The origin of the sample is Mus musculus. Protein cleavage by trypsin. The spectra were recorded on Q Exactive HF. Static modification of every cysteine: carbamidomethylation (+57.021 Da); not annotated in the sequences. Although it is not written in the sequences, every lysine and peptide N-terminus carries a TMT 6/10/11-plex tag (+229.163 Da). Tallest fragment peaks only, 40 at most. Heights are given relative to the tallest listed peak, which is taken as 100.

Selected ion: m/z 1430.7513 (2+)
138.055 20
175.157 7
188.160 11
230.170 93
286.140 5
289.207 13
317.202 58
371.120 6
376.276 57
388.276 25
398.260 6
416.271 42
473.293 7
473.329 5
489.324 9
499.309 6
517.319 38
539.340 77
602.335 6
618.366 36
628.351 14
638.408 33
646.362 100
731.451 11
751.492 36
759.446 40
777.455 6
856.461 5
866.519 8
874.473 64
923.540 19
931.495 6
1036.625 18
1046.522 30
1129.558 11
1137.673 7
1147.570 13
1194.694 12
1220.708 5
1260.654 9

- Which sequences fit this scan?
  SVTELN(deam)GDTITNTM(ox)TLGDIVYK, probability 99%

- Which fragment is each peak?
  y1 at 376.28, y2 at 539.34, y3 at 638.41, y4 at 751.49, y5 at 866.52, y6 at 923.54, y7 at 1036.63, y8 at 1137.67, b1 at 317.20, b2 at 416.27, b3 at 517.32, b4 at 646.36, b5 at 759.45, b6 at 874.47, b7 at 931.50, b8 at 1046.52, b9 at 1147.57, b10 at 1260.65, y9-CH4SO at 1220.71, b2-H2O at 398.26, b3-H2O at 499.31, b4-H2O at 628.35, b6-H2O at 856.46, b9-H2O at 1129.56, a1 at 289.21, a2 at 388.28, a3 at 489.32, a4 at 618.37, a5 at 731.45, int(LN(deam)G) at 286.14, intact tag at 230.17